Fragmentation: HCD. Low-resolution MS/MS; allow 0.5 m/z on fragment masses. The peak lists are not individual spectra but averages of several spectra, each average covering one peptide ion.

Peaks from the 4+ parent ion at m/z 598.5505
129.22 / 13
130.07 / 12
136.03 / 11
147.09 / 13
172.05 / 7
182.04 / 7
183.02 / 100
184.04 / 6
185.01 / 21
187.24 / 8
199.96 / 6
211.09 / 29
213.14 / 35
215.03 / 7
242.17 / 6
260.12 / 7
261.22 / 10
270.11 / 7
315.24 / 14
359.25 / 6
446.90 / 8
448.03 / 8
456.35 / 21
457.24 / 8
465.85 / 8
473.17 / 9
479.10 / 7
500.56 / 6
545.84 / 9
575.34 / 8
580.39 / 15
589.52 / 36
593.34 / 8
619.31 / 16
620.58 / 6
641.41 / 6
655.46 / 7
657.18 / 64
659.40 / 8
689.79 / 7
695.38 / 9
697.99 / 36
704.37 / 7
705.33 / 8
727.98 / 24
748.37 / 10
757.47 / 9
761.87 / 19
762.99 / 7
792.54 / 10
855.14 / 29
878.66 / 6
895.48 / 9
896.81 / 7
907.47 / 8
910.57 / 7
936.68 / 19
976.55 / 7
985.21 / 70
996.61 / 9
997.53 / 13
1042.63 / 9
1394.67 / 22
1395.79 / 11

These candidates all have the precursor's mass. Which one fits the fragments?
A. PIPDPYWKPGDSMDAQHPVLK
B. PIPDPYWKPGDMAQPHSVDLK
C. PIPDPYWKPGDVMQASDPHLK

Option A, PIPDPYWKPGDSMDAQHPVLK.

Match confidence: near certain, 99%
Identified fragments:
- y(1), 147.09
- y(2), 260.12
- y(3), 359.25
- y(4), 456.35
- y(5), 593.34
- y(7), 792.54
- y(8), 907.47
- y(13), 1394.67
- y(13)++, 697.99
- y(13)+++, 465.85
- y(14)++, 761.87
- y(15)++, 855.14
- y(16)++, 936.68
- y(17)++, 985.21
- y(17)+++, 657.18
- y(18)++, 1042.63
- y(18)+++, 695.38
- y(19)+++, 727.98
- b(2), 211.09
- b(8), 997.53
- y(2)-H2O, 242.17
- y(5)-H2O, 575.34
- y(6)-NH3, 704.37
- a(2), 183.02
- imm Y, 136.03
- y(4) iso1, 457.24
- y(13) iso1, 1395.79